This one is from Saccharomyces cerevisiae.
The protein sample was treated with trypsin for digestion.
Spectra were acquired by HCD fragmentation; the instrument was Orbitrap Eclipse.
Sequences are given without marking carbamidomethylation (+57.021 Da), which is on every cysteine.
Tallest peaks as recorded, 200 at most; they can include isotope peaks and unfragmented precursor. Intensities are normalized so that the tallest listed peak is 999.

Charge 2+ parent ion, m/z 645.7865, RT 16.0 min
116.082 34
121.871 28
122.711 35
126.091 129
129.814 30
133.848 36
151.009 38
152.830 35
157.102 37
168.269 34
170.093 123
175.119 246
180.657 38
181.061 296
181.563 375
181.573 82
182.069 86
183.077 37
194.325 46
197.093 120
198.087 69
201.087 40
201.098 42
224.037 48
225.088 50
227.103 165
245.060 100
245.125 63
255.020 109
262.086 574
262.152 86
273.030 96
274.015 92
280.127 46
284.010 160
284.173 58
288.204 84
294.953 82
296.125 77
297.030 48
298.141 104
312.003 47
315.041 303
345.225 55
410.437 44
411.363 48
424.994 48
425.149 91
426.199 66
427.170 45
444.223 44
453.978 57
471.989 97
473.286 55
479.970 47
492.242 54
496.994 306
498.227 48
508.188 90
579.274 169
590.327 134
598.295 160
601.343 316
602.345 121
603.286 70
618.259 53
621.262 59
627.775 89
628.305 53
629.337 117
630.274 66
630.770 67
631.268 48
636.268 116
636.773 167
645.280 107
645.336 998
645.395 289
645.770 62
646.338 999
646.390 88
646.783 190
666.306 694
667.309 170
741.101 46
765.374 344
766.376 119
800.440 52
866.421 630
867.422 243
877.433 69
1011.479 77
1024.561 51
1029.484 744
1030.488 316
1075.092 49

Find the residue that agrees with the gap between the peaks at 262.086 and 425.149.
Delta = 163.063; match: tyrosine (Y) (residue mass 163.063).

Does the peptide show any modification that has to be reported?
Yes. Modification entry: oxidation on M2.

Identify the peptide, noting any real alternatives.
NM[Oxidation]YTVSSTESR
Match confidence: 0.99
Not ruled out: none

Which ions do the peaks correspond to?
mz,ion
175.119,y1
198.087,b2-CH4SO
245.060,b2-NH3
245.125,y2-NH3
262.086,b2
262.152,y2
425.149,b3
492.242,y4
508.188,b4-H2O
579.274,y5
666.306,y6
667.309,y6 13C
765.374,y7
766.376,y7 13C
866.421,y8
867.422,y8 13C
1011.479,y9-H2O
1029.484,y9
1030.488,y9 13C

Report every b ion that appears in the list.
b2 and b3.